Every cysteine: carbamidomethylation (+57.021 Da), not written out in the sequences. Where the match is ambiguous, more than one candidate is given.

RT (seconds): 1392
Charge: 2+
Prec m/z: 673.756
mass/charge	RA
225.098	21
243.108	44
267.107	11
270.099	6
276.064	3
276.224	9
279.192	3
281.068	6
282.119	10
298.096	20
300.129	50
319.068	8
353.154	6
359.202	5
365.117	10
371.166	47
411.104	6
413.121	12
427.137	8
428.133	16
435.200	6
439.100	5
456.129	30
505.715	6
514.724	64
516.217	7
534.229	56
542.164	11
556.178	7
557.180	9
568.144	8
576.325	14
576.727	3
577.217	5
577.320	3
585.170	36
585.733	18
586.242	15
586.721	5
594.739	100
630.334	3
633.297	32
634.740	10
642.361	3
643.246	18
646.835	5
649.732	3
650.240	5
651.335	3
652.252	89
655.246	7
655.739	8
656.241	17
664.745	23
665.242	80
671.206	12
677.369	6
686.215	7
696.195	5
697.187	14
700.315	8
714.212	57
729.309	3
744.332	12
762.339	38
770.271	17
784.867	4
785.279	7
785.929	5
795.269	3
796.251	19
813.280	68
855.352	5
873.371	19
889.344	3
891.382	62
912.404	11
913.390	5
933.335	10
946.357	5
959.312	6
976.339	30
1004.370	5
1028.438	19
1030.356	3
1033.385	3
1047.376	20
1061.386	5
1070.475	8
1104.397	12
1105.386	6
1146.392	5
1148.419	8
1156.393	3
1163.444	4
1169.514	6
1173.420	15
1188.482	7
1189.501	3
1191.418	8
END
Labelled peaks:
ion	m/z
y2 +SH	243.108
y3 +G	300.129
y4 +A	371.166
y5 +Y	534.229
y6 +V	633.297
y7 +E	762.339
y8 +E	891.382
y9 +H	1028.438
y9 2+	514.724
y10 2+ +C	594.739
b2 +[Carbamyl]-DC	319.068
b3 +H	456.129
b4 +E	585.170
b5 +E	714.212
b6 +V	813.280
b7 +Y	976.339
b8 +A	1047.376
b9 +G	1104.397
y2-H2O	225.098
y3-H2O	282.119
y4-H2O	353.154
y5-H2O	516.217
y7-H2O	744.332
y8-H2O	873.371
y9-H2O 2+	505.715
y10-H2O 2+	585.733
b5-H2O	696.195
b6-H2O	795.269
b10-H2O	1173.420
a3	428.133
a5	686.215
prec-H2O 2+	664.745
prec-NH3 2+	665.242
int HE	267.107
int CH-CO	270.099
int CH	298.096
int CHE	427.137
int CHEE	556.178
Hits: {"[Carbamyl]-DCHEEVYAGSH": 0.99}
Mods: carbamylation on the N-terminus | Matched intensity: 67% | Bond coverage: 9 of 10 | Protein match: Golgi resident protein GCP60 (ACBD3, Q9H3P7) | Protein's organism: Homo sapiens | Neutral mass: 1345.497 Da | Order not fixed by the main ion series: S10-H11

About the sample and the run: The sample material stems from Homo sapiens. Recorded for this sample: strain: BT-474; material: cultured breast cancer cells; extract: full proteome, hydrophilic strong anion exchange fractionation; fraction: 24. Fragmentation: HCD.